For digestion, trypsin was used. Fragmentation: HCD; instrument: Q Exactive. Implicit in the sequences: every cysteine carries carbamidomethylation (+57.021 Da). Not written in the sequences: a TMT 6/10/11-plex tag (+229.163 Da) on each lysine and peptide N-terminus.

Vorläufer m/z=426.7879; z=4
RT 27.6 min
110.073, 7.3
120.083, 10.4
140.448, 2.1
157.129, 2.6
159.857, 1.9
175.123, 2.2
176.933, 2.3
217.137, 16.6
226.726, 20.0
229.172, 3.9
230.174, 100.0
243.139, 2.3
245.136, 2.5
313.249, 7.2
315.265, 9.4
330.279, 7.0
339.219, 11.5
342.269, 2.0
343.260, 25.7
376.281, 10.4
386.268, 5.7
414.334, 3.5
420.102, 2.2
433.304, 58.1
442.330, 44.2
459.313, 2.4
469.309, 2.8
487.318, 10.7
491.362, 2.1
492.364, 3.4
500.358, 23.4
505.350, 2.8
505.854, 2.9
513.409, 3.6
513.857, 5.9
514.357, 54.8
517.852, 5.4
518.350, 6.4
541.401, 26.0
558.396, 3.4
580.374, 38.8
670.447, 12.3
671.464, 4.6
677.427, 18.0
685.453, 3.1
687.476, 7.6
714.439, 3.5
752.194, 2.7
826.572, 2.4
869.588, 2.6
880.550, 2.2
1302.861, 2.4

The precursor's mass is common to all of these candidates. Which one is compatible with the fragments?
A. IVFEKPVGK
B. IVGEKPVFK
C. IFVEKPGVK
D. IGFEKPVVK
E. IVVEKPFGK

IVVEKPFGK, listed as E. Ion types: b and y; matched: 4 for A, 3 for B, 2 for C, 3 for D and 11 for E.

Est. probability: 0.99
Peak assignments: tag ion (230.174), y2 (433.304), b5 2+ (514.357), b2 (442.330), y3 (580.374), b3 (541.401), b1 (343.260), y4 (677.427), internal PF-CO (217.137), b4 (670.447), y4 2+ (339.219), internal EK (487.318), y1 (376.281), immonium F (120.083), a1 (315.265), y5 2+ isotope (518.350), y5 2+ (517.852), a3 (513.409), a2 (414.334), internal VVEK (685.453), b5-H2O 2+ isotope (505.854), internal EK-H2O (469.309), b5-H2O 2+ (505.350), internal PF (245.136)